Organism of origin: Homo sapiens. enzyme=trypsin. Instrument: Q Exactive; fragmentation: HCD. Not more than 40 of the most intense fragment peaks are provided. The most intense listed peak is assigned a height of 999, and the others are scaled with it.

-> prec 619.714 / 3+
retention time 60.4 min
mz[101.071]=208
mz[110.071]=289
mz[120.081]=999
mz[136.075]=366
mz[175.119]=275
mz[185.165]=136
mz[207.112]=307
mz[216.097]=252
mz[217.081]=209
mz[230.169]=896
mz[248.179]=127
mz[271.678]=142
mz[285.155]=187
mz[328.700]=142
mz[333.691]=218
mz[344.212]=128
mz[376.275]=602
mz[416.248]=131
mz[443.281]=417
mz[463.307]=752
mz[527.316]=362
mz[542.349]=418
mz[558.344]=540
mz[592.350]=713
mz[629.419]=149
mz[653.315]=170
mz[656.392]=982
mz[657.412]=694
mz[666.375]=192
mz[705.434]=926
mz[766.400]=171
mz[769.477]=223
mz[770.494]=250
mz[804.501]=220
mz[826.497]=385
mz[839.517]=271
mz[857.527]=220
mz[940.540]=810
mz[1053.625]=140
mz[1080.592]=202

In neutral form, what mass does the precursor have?
First m/z − 1.00728, then × 3: 1856.120 Da.

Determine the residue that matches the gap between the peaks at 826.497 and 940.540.
The distance between the peaks is 114.043, which fits the residue mass of asparagine (N), 114.043.

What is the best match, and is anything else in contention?
[TMT6plex]-NVVNLGNLVIESK[TMT6plex]
Probability: 99%
Lower-ranked matches: none close

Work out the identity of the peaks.
217.081 is internal ES, 230.169 is tag ion, 285.155 is internal NLG, 344.212 is b1+, 376.275 is y1+, 443.281 is b2+, 463.307 is y2+, 542.349 is b3+, 592.350 is y3+, 656.392 is b4+, 705.434 is y4+, 769.477 is b5+, 804.501 is y5+, 826.497 is b6+, 940.540 is b7+, 1053.625 is b8+

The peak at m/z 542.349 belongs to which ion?
The peak at m/z 542.349 comes from b3+, that is, the first 3 residues (NVV), charge 1+.

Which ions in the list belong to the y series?
y1, y2, y3, y4 and y5.

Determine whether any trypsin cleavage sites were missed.
Zero.

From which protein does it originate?
E3 ubiquitin-protein ligase TRIM33 (TRIM33, Q9UPN9), residues 469 to 481.